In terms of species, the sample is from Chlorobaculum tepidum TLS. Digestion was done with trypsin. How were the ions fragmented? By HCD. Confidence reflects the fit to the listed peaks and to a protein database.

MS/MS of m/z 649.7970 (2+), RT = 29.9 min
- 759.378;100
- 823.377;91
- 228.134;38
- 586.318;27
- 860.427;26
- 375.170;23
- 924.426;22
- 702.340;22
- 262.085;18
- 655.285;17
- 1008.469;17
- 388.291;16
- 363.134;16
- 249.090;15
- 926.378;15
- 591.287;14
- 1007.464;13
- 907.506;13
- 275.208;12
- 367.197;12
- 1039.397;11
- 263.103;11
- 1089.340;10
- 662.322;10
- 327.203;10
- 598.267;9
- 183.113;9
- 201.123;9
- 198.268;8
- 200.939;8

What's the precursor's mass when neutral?
1297.579 Da, where the mass equals 2 times (m/z − 1.00728).

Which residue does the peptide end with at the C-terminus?
That is glutamate (E).

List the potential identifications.
INM[Oxidation]TPAGFRM[Oxidation]E
ID confidence: 99%

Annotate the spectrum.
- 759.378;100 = y7-CH4SO
- 823.377;91 = y7
- 228.134;38 = b2
- 586.318;27 = ?
- 860.427;26 = y8-CH4SO
- 375.170;23 = b3
- 924.426;22 = y8
- 702.340;22 = ?
- 262.085;18 = ?
- 655.285;17 = y5
- 1008.469;17 = y9-CH4SO isotope
- 388.291;16 = ?
- 363.134;16 = int. NM[Oxidation]T
- 249.090;15 = ?
- 926.378;15 = ?
- 591.287;14 = y5-CH4SO
- 1007.464;13 = y9-CH4SO
- 907.506;13 = ?
- 275.208;12 = ?
- 367.197;12 = ?
- 1039.397;11 = ?
- 263.103;11 = ?
- 1089.340;10 = ?
- 662.322;10 = y6-CH4SO
- 327.203;10 = ?
- 598.267;9 = y4
- 183.113;9 = ?
- 201.123;9 = ?
- 198.268;8 = ?
- 200.939;8 = ?